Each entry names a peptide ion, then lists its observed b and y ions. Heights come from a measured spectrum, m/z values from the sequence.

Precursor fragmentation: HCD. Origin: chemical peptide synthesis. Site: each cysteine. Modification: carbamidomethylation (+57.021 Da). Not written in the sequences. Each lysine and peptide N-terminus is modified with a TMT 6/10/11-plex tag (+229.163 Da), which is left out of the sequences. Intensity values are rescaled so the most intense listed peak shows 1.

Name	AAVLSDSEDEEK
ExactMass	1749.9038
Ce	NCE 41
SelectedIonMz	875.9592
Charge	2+
MZ         Abund      Annotation
301.207    0.570      b1+
372.244    1.000      b2+
376.276    0.330      y1+
471.313    0.670      b3+
505.318    0.170      y2+
584.397    0.230      b4+
634.361    0.260      y3+
671.429    0.060      b5+
749.388    0.090      y4+
786.456    0.220      b6+
873.488    0.040      b7+
878.430    0.040      y5+
965.462    0.170      y6+
1002.531   0.030      b8+
1080.489   0.050      y7+
1117.557   0.100      b9+
1167.521   0.100      y8+
1246.600   0.030      b10+
1280.605   0.070      y9+
1375.643   0.010      b11+
1379.674   0.020      y10+
1450.711   0.020      y11+

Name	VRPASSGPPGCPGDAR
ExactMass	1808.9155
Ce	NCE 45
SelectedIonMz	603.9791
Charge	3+
MZ         Abund      Annotation
175.119    0.250      y1+
243.174    0.030      b2++
246.156    1.000      y2+
258.132    0.010      y5++
327.218    0.010      b4++
329.239    0.080      b1+
361.183    0.020      y3+
370.734    0.020      b5++
414.250    0.050      b6++
415.185    0.020      y8++
418.204    0.020      y4+
442.761    0.250      b7++
463.711    0.020      y9++
485.340    0.050      b2+
491.288    0.190      b8++
515.257    0.150      y5+
539.814    0.040      b9++
568.325    0.090      b10++
648.340    0.020      b11++
675.288    0.030      y6+
732.309    0.100      y7+
740.462    0.020      b5+
782.891    0.010      b14++
829.362    0.280      y8+
884.515    0.210      b7+
926.415    0.040      y9+
981.568    0.010      b8+
983.436    0.030      y10+
1070.468   0.020      y11+
1135.642   0.030      b10+
1157.500   0.010      y12+
1325.590   0.030      y14+

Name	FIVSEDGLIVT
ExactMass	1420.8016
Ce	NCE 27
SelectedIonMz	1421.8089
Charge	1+
MZ         Abund      Annotation
377.239    0.040      b1+
490.323    0.110      b2+
589.391    0.200      b3+
676.423    0.080      b4+
805.466    0.140      b5+
920.493    0.450      b6+
977.514    0.170      b7+
1090.598   0.730      b8+
1203.682   1.000      b9+
1302.751   0.850      b10+

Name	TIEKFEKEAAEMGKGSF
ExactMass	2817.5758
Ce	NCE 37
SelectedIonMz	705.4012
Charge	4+
MZ         Abund      Annotation
166.086    0.150      y1+
253.118    0.060      y2+
331.218    0.250      b1+
428.233    0.070      y6++
444.302    0.120      b2+
465.805    0.200      b4++
521.995    0.160      b7+++
539.339    0.110      b5++
565.010    0.660      b8+++
573.345    0.200      b3+
588.689    0.570      b9+++
603.860    0.330      b6++
612.368    0.580      b10+++
655.382    1.000      b11+++
667.398    0.150      y4+
699.062    0.430      b12+++
724.419    0.690      y5+
749.420    0.260      y14+++
782.489    0.090      b7++
792.434    0.140      y15+++
806.942    0.260      y11++
830.129    0.170      y16+++
855.460    0.520      y6+
871.463    0.110      y12++
944.998    0.360      y13++
982.569    0.160      b11++
984.502    0.260      y7+
1055.539   0.170      y8+
1126.576   0.200      y9+

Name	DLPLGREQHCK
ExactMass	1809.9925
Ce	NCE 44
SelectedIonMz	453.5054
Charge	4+
MZ         Abund      Annotation
337.186    0.040      y3++
345.197    1.000      b1+
376.276    0.470      y1+
441.274    0.180      b6++
458.281    0.870      b2+
505.795    0.130      b7++
536.306    0.450      y2+
555.334    0.030      b3+
569.825    0.190      b8++
572.298    0.150      y7++
628.840    0.100      y8++
638.354    0.030      b9++
668.418    0.050      b4+
673.365    0.060      y3+
677.367    0.060      y9++
725.440    0.030      b5+

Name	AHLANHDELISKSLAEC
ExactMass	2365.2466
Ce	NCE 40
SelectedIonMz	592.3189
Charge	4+
MZ         Abund      Annotation
179.048    0.850      y1+
219.637    0.020      b2++
276.179    0.040      b3++
301.207    0.090      b1+
308.091    0.060      y2+
311.697    0.050      b4++
330.177    0.050      b7+++
368.719    0.070      b5++
373.191    0.070      b8+++
379.128    0.030      y3+
410.886    0.030      b9+++
437.248    0.180      b6++
438.266    0.310      b2+
494.762    0.800      b7++
551.350    0.180      b3+
559.283    1.000      b8++
596.677    0.100      b12+++
615.825    0.350      b9++
622.387    0.220      b4+
625.355    0.030      y9++
625.688    0.100      b13+++
663.383    0.040      b14+++
672.367    0.070      b10++
715.883    0.040      b11++
736.430    0.410      b5+
1023.534   0.040      y7+